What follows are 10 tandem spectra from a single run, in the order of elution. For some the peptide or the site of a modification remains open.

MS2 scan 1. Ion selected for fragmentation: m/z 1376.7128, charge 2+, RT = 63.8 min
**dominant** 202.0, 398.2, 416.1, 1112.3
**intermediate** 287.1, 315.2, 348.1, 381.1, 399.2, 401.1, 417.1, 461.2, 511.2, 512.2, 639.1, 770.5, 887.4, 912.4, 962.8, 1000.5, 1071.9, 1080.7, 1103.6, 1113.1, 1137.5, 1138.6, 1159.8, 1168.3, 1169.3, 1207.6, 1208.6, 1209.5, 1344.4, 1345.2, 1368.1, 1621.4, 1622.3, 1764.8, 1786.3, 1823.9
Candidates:
- SNITIPSDTPEM(+15.99)LQAHINALQISNK at M+1 (medium, 75%)
- SNITIPSDTP(+15.99)EMLQAHINALQISNK at M+1 (very low, 15%)
- SNITIPSDTPEM(+15.99)LQ(+0.98)AHINALQISNK (very low, 5%)
Peak annotations, assuming the first: 398.2 (b4-H2O); 1112.3 (y20²⁺); 202.0 (b2); 416.1 (b4); 511.2 (b5-H2O); 315.2 (b3); 962.8 (y17²⁺); 417.1 (b4 M+1); 348.1 (y3); 461.2 (y4); 1208.6 (y11); 1137.5 (b11-H2O or y10); 1209.5 (y11 M+1); 912.4 (b9-NH3); 1000.5 (y9); 887.4 (y8); 287.1 (a3)

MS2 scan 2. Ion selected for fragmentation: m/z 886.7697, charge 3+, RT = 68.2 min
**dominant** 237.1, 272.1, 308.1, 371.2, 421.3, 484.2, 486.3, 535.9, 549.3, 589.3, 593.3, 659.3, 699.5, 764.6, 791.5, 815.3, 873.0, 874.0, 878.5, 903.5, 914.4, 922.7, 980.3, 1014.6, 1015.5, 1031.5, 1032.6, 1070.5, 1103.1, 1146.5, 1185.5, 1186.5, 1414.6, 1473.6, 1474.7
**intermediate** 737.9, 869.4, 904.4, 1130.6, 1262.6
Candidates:
- VHAIQC(+47.98)DVRDPDMVQNTVSELIK (fairly high, 85%)
Peak annotations: 873.0 (y15²⁺); 308.1 (b3); 237.1 (b2); 699.5 (b12²⁺); 421.3 (b4); 549.3 (b5); 1031.5 (y9); 922.7 (y16²⁺); 903.5 (y8); 878.5 (b15²⁺); 589.3 (y5); 1185.5 (b10); 980.3 (y17²⁺); 1032.6 (y9 M+1); 815.3 (b7); 1186.5 (b10 M+1); 535.9 (b9²⁺); 1070.5 (b9); 1474.7 (y13 M+1); 593.3 (b10²⁺); 914.4 (b8); 1473.6 (y13); 1130.6 (y10); 904.4 (y8 M+1); 737.9 (y13²⁺)

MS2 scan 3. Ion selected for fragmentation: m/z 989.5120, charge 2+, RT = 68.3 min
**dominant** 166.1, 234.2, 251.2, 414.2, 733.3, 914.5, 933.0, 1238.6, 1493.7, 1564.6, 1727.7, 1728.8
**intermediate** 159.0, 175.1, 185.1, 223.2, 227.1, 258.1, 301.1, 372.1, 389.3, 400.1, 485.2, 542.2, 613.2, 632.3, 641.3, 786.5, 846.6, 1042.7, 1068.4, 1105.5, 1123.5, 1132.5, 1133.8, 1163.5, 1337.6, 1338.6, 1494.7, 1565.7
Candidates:
- IHYAGVVDYNITGWLEK (high, 99%)
Peak annotations: 251.2 (b2); 414.2 (b3); 1727.7 (y15); 1493.7 (y13); 1564.6 (y14); 933.0 (y16²⁺); 733.3 (y6); 1728.8 (y15 M+1); 1238.6 (y10); 1123.5 (y9); 641.3 (b6); 632.3 (y5); 1337.6 (y11); 223.2 (a2); 389.3 (y3); 159.0 (imm. W); 1494.7 (y13 M+1); 485.2 (b4); 613.2 (a6); 1338.6 (y11 M+1); 786.5 (b14-H2O²⁺); 542.2 (b5); 1565.7 (y14 M+1); 1132.5 (b10); 258.1 (y2-H2O); 846.6 (y7); 1105.5 (y9-H2O); 372.1 (y3-NH3)

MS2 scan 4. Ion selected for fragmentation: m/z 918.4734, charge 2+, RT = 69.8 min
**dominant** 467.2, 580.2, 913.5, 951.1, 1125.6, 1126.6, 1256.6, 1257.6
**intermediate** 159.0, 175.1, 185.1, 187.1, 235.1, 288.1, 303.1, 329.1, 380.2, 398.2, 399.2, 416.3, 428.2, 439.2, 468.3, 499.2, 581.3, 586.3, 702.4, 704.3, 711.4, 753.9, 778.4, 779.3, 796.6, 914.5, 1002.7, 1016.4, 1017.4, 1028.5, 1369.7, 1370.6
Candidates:
- (+27.99)-TSIHIMPDTPEINLAR (medium, 70%)
- TS(+27.99)IHIMPDTPEINLAR (very low, 10%)
These differ only in where the modification sits.
Peak annotations, assuming the first: 467.2 (b4); 1125.6 (y10); 1256.6 (y11); 580.2 (b5); 1126.6 (y10 M+1); 1257.6 (y11 M+1); 913.5 (y8); 1369.7 (y12); 1370.6 (y12 M+1); 468.3 (b4 M+1); 175.1 (y1); 914.5 (y8 M+1); 711.4 (b6); 581.3 (b5 M+1); 1028.5 (y9); 439.2 (a4); 753.9 (y13²⁺); 586.3 (y5)

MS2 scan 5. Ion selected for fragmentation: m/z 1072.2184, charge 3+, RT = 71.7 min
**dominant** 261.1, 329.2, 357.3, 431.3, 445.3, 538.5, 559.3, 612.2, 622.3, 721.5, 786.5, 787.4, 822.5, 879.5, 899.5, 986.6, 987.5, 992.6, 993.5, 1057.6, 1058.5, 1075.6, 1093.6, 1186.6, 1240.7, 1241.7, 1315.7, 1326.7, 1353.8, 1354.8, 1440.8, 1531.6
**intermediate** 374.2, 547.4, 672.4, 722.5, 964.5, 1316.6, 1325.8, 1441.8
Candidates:
- RTVPPAVTGITFLSGGQSEEEASINLNAINK at M+1 (low, 50%)
- RTVPPAVTGITFLSGGQ(+0.98)SEEEASINLNAINK (very low, 35%)
Peak annotations, assuming the first: 357.3 (b3); 721.5 (b7); 786.5 (y7); 261.1 (y2); 1353.8 (b13); 992.6 (b10); 986.6 (y9); 1240.7 (b12); 1354.8 (b13 M+1); 1057.6 (y10); 559.3 (y5); 1093.6 (b11); 879.5 (b9); 1440.8 (b14); 1241.7 (b12 M+1); 899.5 (y8); 1531.6 (y14); 1075.6 (b11-H2O); 1186.6 (y11); 1058.5 (y10 M+1); 445.3 (y4); 822.5 (b8); 787.4 (y7 M+1); 1315.7 (y12); 622.3 (b6); 993.5 (b10 M+1); 329.2 (a3); 547.4 (b11²⁺); 374.2 (y3); 1441.8 (b14 M+1); 722.5 (b7 M+1); 1325.8 (a13); 1316.6 (y12 M+1); 672.4 (y6)

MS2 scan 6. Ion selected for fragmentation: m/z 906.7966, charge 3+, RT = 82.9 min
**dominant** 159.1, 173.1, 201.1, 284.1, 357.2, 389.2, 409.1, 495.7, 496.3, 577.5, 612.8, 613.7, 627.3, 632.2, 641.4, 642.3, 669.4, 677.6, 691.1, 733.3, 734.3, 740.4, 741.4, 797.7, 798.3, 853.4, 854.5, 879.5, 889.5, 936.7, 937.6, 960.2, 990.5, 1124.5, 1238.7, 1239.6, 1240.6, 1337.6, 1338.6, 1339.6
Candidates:
- AEAHFALIHYAGVVDYNITGWLEK at M+1 (fairly high, 90%)
Peak annotations: 641.4 (b12²⁺); 853.4 (b8); 495.7 (b9²⁺); 612.8 (b11²⁺); 740.4 (b7 or b14²⁺); 627.3 (b6); 577.5 (b10²⁺); 691.1 (b13²⁺); 201.1 (b2); 1238.7 (y10); 733.3 (y6); 389.2 (y3); 159.1 (imm. W); 798.3 (b15²⁺); 632.2 (y5); 990.5 (b9); 936.7 (b17²⁺); 879.5 (b16²⁺); 409.1 (b4); 173.1 (a2); 669.4 (y11²⁺); 1337.6 (y11)

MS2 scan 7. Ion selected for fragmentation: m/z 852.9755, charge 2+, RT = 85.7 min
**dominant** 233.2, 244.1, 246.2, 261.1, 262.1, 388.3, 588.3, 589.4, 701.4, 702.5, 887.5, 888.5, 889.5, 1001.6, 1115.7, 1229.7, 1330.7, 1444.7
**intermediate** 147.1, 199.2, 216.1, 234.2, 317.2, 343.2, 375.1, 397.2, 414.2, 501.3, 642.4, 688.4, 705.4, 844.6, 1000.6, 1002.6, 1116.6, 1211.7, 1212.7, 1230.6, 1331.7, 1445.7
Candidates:
- IFNTNN(+0.98)LWISLAAVK (fairly high, 85%)
- IFNTN(+0.98)NLWISLAAVK (very low, 5%)
These differ only in where the modification sits.
Peak annotations, assuming the first: 233.2 (a2); 887.5 (y8); 588.3 (y6); 261.1 (b2); 701.4 (y7); 1444.7 (y13); 1115.7 (y10); 1229.7 (y11); 388.3 (y4); 246.2 (y2); 1330.7 (y12); 147.1 (y1); 1445.7 (y13 M+1); 317.2 (y3); 1331.7 (y12 M+1); 1211.7 (y11-H2O); 1000.6 (y9); 1230.6 (y11 M+1); 375.1 (b3); 1116.6 (y10 M+1); 705.4 (b6); 1212.7 (y11-H2O M+1); 501.3 (y5); 688.4 (b6-NH3)

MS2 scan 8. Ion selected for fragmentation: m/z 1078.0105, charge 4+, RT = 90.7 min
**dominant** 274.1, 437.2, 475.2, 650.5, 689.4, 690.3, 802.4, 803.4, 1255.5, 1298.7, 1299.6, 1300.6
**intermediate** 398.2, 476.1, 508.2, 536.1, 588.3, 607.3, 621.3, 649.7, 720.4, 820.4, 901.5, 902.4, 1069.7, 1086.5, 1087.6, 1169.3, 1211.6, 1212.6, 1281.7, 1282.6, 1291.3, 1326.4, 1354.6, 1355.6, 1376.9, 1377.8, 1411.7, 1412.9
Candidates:
- LC(+57.02)YVALDFENEMATAASSSSLEKSYELPDGQ(+0.98)VITIGNER (very low, 35%)
- LC(+57.02)YVALDFENEMATAASSSSLEKSYELPDGQVITIGNER at M+1 (very low, 25%)
- LC(+57.02)YVALDFEN(+0.98)EMATAASSSSLEKSYELPDGQVITIGNER (very low, 25%)
Peak annotations, assuming the first: 1299.6 (y12); 802.4 (y7); 689.4 (y6); 475.2 (y4); 803.4 (y7 M+1); 1300.6 (y12 M+1); 274.1 (b2); 690.3 (y6 M+1); 437.2 (b3); 1255.5 (y23²⁺); 650.5 (y12²⁺); 901.5 (y8); 1291.3 (y24²⁺); 1212.6 (y22²⁺); 588.3 (y5); 607.3 (b5); 1087.6 (y10); 720.4 (b6); 1281.7 (y12-H2O); 1355.6 (b11 M+1); 1354.6 (b11); 508.2 (a4); 536.1 (b4)

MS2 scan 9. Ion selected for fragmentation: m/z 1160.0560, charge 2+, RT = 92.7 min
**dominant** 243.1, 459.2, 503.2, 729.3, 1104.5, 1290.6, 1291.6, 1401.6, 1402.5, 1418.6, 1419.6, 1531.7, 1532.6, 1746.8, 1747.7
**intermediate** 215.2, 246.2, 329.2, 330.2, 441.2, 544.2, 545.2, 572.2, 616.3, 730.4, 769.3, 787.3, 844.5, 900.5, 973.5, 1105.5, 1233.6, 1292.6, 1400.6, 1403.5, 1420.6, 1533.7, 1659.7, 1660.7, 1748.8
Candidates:
- LETDISQIQGEMEDIIQEAR at M+1 (low, 60%)
- LETDISQIQ(+0.98)GEMEDIIQEAR (very low, 25%)
The extra dalton could be deamidation or an isotope peak.
Peak annotations, assuming the first: 1290.6 (y11); 1291.6 (y11 M+1); 1419.6 (y12 M+1); 1418.6 (y12); 1401.6 (y12-NH3); 1531.7 (y13); 1532.6 (y13 M+1); 459.2 (b4); 1402.5 (y12-NH3 M+1); 1746.8 (y15); 243.1 (b2); 503.2 (y4); 1104.5 (y9); 729.3 (y6); 616.3 (y5); 246.2 (y2); 1105.5 (y9 M+1); 973.5 (y8); 572.2 (b5); 787.3 (b7); 544.2 (a5); 844.5 (y7); 730.4 (y6 M+1); 1659.7 (y14); 1233.6 (y10); 1400.6 (y12-H2O); 441.2 (b4-H2O); 900.5 (b8); 769.3 (b7-H2O); 215.2 (a2)

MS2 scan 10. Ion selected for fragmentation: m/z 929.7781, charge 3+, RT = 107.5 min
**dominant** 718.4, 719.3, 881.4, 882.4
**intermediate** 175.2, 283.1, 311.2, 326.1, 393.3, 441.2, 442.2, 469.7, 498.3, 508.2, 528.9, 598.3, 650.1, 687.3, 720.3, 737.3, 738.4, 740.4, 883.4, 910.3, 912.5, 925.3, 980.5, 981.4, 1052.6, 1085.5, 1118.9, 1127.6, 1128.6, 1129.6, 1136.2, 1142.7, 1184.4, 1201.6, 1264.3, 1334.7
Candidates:
- YFAGNLASGGAAGATSLC(+47.98)FVYPLDFAR (very low, 30%)
Peak annotations: 718.4 (y6); 881.4 (y7 or b9); 719.3 (y6 M+1); 980.5 (y8); 393.3 (y3); 1127.6 (y9); 311.2 (b2 or y5²⁺); 981.4 (y8 M+1); 1128.6 (y9 M+1); 508.2 (y4); 283.1 (a2); 469.7 (b10²⁺); 175.2 (y1); 1052.6 (a12 or y21-H2O²⁺); 441.2 (y7²⁺ or b9²⁺); 925.3 (y17²⁺); 737.3 (b7)

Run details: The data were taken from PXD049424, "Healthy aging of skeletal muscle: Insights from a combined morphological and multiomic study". Sample: Homo sapiens. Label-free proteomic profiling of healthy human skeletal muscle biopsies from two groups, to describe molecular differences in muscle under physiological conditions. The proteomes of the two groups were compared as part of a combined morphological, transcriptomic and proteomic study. Experimental condition: material: skeletal muscle biopsy; clinical group: healthy (no neuromuscular disorder); extract: whole tissue protein lysate, tryptic digest. The enzyme used for digestion was trypsin. Fragmentation was carried out by HCD, with Orbitrap Fusion Lumos as the instrument. Fragment tolerance: 0.5 m/z.